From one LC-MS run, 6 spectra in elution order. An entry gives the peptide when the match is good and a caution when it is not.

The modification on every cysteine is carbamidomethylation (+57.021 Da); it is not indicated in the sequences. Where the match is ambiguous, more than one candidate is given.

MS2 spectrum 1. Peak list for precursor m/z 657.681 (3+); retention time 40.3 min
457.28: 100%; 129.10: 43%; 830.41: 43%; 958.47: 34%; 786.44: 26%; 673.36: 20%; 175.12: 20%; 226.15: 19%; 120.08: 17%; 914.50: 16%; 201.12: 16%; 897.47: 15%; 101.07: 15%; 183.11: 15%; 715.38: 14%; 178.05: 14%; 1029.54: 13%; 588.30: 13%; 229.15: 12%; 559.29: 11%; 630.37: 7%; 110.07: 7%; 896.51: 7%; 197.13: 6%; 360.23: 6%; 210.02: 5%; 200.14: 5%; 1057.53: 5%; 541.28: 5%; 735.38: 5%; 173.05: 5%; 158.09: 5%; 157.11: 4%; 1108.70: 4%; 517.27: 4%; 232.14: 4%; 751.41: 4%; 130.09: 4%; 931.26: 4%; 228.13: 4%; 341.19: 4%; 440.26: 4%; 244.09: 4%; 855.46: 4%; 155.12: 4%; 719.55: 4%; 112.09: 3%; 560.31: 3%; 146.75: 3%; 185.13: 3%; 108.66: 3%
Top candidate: RGPFTVGDQVQLTDPKGR
Confidence: secure
Also possible: none found
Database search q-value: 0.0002
Taxon: Streptomyces coelicolor
Observed mass: 1970.021 Da
Peak annotations: y1+ at 175.12 | y2+ at 232.14 | y3+ at 360.23 | y4+ at 457.28 | y4++ at 229.15 | y6+ at 673.36 | y7+ at 786.44 | y8+ at 914.50 | b5+ at 559.29 | b7+ at 715.38 | b8+ at 830.41 | b9+ at 958.47 | b10+ at 1057.53 | y1-H2O+ at 157.11 | y1-NH3+ at 158.09 | y4-NH3+ at 440.26 | y8-NH3+ at 897.47 | b5-H2O+ at 541.28 | a10+ at 1029.54 | internal-GD at 173.05 | internal-TV-H2O at 183.11 | internal-QV-CO at 200.14 | internal-TV at 201.12 | internal-PK at 226.15 | internal-QV at 228.13 | internal-DQ at 244.09 | imm Q at 101.07 | imm R-NH3 at 112.09 | imm F at 120.08

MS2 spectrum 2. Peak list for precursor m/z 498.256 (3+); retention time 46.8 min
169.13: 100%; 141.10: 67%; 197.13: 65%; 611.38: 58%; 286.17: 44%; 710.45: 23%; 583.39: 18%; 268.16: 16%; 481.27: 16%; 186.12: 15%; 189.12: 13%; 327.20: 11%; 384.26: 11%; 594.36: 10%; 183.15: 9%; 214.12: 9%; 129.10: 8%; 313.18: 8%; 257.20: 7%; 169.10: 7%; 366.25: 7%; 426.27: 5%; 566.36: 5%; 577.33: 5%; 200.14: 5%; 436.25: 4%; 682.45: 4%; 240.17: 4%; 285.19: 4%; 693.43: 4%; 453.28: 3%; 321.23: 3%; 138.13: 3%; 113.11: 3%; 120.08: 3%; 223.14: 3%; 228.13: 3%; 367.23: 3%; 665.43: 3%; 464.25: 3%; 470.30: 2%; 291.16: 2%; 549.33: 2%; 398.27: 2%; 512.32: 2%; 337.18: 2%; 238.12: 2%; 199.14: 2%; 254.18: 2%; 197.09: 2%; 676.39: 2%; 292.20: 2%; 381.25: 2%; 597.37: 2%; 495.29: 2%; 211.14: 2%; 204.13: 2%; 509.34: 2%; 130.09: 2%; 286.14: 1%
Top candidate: LGDEAKGVFDAVSGK
Confidence: uncertain
Also possible: none found
Observed mass: 1491.746 Da
Peak annotations: y2+ at 204.13 | y3+ at 291.16 | b3+ at 286.14 | y1-H2O+ at 129.10 | y1-NH3+ at 130.09 | y2-H2O+ at 186.12 | imm F at 120.08

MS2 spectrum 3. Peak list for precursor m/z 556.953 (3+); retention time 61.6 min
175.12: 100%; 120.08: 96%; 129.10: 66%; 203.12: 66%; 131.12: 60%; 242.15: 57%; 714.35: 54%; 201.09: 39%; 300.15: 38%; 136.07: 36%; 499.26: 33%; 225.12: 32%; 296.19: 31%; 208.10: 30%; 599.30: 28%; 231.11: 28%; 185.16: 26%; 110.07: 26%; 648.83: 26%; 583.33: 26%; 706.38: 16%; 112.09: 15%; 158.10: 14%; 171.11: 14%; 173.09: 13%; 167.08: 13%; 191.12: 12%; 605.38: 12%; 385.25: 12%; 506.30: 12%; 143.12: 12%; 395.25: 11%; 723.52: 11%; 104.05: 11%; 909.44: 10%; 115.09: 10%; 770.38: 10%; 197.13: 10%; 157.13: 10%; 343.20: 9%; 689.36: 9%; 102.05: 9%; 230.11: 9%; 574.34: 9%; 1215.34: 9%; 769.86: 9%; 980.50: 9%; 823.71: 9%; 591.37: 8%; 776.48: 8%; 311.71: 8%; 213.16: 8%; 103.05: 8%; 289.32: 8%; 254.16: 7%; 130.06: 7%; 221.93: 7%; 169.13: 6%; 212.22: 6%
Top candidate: LQMVAEAGYDFIRR
Confidence: probable
Also possible: none found
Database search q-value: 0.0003
Taxon: Streptomyces coelicolor
Observed mass: 1667.837 Da
Peak annotations: y1+ at 175.12 | y4+ at 591.37 | y4++ at 296.19 | y8++ at 499.26 | y10++ at 599.30 | y11++ at 648.83 | y12++ at 714.35 | b2+ at 242.15 | y4-NH3+ at 574.34 | y5-NH3+ at 689.36 | y7-NH3+ at 909.44 | y8-NH3+ at 980.50 | y13-NH3++ at 769.86 | b2-NH3+ at 225.12 | internal-VA-CO at 143.12 | internal-VA at 171.11 | internal-AE-CO at 173.09 | internal-AE at 201.09 | internal-MV-CO at 203.12 | internal-MV at 231.11 | internal-VAE at 300.15 | imm E at 102.05 | imm M at 104.05 | imm R-NH3 at 112.09 | imm F at 120.08 | imm Y at 136.07

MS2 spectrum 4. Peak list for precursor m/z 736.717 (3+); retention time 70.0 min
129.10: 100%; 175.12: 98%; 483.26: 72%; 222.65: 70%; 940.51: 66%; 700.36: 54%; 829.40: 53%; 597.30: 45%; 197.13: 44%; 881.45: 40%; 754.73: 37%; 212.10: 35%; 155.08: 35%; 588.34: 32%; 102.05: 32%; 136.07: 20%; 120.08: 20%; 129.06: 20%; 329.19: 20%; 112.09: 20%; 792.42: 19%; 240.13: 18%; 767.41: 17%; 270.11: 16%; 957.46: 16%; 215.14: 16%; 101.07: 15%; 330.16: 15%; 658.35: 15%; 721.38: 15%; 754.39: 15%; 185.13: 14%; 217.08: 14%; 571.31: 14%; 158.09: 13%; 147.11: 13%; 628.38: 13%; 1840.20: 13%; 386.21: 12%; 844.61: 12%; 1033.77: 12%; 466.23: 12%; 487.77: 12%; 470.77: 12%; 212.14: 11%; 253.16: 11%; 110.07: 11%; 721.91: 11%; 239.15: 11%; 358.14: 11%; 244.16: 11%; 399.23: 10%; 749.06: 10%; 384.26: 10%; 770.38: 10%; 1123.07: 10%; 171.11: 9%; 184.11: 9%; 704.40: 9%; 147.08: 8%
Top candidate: QTVGTIISGPMEINGINPPGGR
Confidence: probable
Also possible: none found
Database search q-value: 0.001
Taxon: Streptomyces coelicolor
Observed mass: 2207.129 Da
Peak annotations: y1+ at 175.12 | y4+ at 386.21 | y5+ at 483.26 | y6+ at 597.30 | y8+ at 767.41 | y9+ at 881.45 | y1-NH3+ at 158.09 | y5-NH3+ at 466.23 | b2-H2O+ at 212.10 | a1+ at 101.07 | imm E at 102.05 | imm R-NH3 at 112.09

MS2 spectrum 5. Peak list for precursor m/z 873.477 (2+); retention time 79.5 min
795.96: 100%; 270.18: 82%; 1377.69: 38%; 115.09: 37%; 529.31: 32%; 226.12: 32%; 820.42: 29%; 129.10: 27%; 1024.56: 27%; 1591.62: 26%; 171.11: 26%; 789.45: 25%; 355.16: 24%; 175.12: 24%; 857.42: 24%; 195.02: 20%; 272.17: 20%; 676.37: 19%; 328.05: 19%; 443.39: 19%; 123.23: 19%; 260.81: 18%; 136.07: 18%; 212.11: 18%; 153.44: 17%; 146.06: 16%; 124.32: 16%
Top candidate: LGVVPQEAYLFPGTVR
Confidence: probable
Also possible: none found
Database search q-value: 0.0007
Taxon: Streptomyces coelicolor
Observed mass: 1744.939 Da
Peak annotations: y1+ at 175.12 | y5+ at 529.31 | y6+ at 676.37 | y7+ at 789.45 | y12+ at 1377.69 | b2+ at 171.11 | b3+ at 270.18 | internal-PQE at 355.16 | imm Y at 136.07

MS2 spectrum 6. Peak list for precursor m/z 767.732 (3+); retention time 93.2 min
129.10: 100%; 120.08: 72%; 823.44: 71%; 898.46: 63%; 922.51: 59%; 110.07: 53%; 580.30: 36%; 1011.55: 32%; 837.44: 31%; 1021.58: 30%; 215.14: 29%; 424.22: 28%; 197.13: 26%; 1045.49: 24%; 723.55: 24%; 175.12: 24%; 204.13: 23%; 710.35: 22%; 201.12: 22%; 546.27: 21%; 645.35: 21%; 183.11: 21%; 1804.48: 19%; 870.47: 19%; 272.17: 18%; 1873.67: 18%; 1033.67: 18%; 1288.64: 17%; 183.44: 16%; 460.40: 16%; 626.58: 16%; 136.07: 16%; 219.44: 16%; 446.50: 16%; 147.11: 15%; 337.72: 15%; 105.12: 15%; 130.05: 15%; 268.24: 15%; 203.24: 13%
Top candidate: RFSFTALVVVGDGDGTVGVGYGK
Confidence: probable
Also possible: none found
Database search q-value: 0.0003
Taxon: Streptomyces coelicolor
Observed mass: 2300.174 Da
Peak annotations: y1+ at 147.11 | y2+ at 204.13 | y4+ at 424.22 | y6+ at 580.30 | y9+ at 837.44 | b6+ at 710.35 | b7+ at 823.44 | b8+ at 922.51 | b9+ at 1021.58 | y1-H2O+ at 129.10 | imm F at 120.08 | imm Y at 136.07
Probably mixed in: SGLRQVQEILEGVEDVHFSR, charge 3, m/z 766.73; its peaks: y1+ at 175.12 | y4+ at 546.27 | y5+ at 645.35 | b8+ at 898.46 | b9+ at 1011.55

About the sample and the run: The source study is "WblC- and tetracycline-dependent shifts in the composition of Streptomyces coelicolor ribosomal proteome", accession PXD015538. The sample was sourced from Streptomyces coelicolor A3(2). YEME cultures treated with 0.25 µg/ml tetracycline for 2 h; 70S ribosomes purified by sucrose gradient, urea denatured, reduced, alkylated, trypsin digested, C18 cleaned; nanoLC C18 100 min gradient, Q Exactive HCD, label-free quantification in MaxQuant. Sample conditions: strain: A3(2); material: 70S ribosome fraction; genotype: wild type; treatment: untreated. The protein sample was treated with trypsin for digestion. Which instrument and fragmentation? Q Exactive and HCD.